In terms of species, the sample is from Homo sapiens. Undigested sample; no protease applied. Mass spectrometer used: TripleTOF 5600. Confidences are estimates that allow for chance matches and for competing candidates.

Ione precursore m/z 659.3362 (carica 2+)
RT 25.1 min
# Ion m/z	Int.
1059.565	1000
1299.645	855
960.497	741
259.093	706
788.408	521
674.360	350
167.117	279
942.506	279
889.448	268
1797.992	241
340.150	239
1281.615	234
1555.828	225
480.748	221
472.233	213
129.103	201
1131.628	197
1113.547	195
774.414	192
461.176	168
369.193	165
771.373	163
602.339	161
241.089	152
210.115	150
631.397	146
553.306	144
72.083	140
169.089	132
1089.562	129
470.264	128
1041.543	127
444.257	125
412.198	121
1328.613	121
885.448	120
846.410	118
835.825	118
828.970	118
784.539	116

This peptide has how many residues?
It has 11 residues.

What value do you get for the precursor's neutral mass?
With 1.00728 as the proton mass, (m/z − 1.00728) × 2 = 1316.658 Da.

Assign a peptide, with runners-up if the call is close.
EEVATNGKQRW
Conf.: very high

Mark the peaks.
Imm-V 72.083 | b_2 259.093 | b_3-H2O 340.150 | y_3-NH3 472.233 | y_8++ 480.748 | y_5 674.360 | y_6-NH3 771.373 | y_6 788.408 | y_7 889.448 | y_8-H2O 942.506 | y_8 960.497 | y_9-H2O 1041.543 | y_9 1059.565 | b_10 1113.547

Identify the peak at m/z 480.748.
Identity of m/z 480.748: y_8++ - the last 8 residues (ATNGKQRW), charge 2+.